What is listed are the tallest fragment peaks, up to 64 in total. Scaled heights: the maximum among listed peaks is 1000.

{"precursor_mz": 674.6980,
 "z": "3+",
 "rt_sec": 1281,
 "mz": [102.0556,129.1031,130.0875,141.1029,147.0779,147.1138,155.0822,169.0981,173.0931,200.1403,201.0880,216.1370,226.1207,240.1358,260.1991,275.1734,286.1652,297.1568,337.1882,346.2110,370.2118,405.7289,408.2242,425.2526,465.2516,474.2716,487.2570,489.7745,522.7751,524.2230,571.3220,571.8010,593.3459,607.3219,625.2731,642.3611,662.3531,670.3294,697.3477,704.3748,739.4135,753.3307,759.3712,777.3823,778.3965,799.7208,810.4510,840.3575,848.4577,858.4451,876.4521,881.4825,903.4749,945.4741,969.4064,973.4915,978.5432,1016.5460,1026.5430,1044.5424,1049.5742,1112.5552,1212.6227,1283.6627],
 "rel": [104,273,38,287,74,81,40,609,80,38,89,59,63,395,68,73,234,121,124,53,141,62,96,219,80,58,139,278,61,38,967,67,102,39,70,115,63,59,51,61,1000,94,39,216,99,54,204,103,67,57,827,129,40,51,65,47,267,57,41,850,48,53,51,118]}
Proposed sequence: KGVTFEDVPAPAAPAPGAAKQ
Posterior probability: 0.99
Modifications: none
Calculated monoisotopic mass: 2021.0582 Da
Matched intensity: 79%
Bond coverage: 14 of 20
Protein: Protein-export membrane protein SecG (C3Y92_08385, A0A4P6HKS3)
Residues: 107-127
Neutral mass: 2021.072 Da
Order taken from the database: K1-E6, G17-A18
Peak annotations: 147.0779 y1+, 275.1734 y2+, 346.2110 y3+, 474.2716 y5+, 571.3220 y6+, 286.1652 y6++, 642.3611 y7+, 739.4135 y8+, 370.2118 y8++, 810.4510 y9+, 405.7289 y9++, 881.4825 y10+, 978.5432 y11+, 489.7745 y11++, 1049.5742 y12+, 662.3531 b6+, 777.3823 b7+, 876.4521 b8+, 487.2570 b9++, 1044.5424 b10+, 522.7751 b10++, 1212.6227 b12+, 1283.6627 b13+, 169.0981 b2-NH3+, 759.3712 b7-H2O+, 858.4451 b8-H2O+, 848.4577 a8+, 1016.5460 a10+, 155.0822 int. PG, 200.1403 int. AK, 226.1207 int. APG, 240.1358 int. APA, 297.1568 int. APGA, 337.1882 int. PAPA, 408.2242 int. PAPAA, 425.2526 int. PGAAK, 465.2516 int. PAPGAA, 102.0556 Imm-E

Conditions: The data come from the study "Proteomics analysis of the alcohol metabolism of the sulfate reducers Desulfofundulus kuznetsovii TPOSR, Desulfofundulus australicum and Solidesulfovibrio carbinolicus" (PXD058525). Conditions of this sample: material: cells; genotype: wild type; treatment: electron donor: ethanol; dose: 20 mM; medium: sulfate basal medium with cobalt and vitamin B12; time: mid-exponential phase. Digestion of the proteins employed trypsin. Acquisition: HCD on Orbitrap Exploris 480.